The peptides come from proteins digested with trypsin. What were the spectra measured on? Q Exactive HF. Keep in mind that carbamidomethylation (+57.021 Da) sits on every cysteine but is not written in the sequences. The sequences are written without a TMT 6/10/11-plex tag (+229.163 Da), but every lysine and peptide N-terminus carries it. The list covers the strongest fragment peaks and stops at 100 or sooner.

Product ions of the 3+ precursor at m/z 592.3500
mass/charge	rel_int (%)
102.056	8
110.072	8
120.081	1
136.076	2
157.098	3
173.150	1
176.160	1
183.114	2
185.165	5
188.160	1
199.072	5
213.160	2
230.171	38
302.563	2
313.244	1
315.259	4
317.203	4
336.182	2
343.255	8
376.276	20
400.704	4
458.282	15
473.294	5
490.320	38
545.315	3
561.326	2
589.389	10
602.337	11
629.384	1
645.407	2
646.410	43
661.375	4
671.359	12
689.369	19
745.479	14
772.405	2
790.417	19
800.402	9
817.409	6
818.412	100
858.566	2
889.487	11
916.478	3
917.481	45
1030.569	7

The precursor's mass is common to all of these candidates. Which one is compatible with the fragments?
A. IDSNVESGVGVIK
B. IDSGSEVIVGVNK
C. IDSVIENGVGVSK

It is B, IDSGSEVIVGVNK. Matching the b and y ions to the spectrum gives 4 for A, 14 for B and 4 for C.

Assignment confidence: high, 99%
Fragment annotation:
818.412,b6
917.481,b7
646.410,y4
230.171,intact tag
490.320,y2
376.276,y1
790.417,a6
689.369,b5
458.282,b2
745.479,y5
671.359,b5-H2O
602.337,b4
889.487,a7
589.389,y3
800.402,b6-H2O
102.056,imm. E
343.255,b1
1030.569,b8
473.294,y2-NH3
185.165,int. VI-CO
661.375,a5
315.259,a1
545.315,b3
157.098,int. VG
858.566,y6
213.160,int. VI
629.384,y4-NH3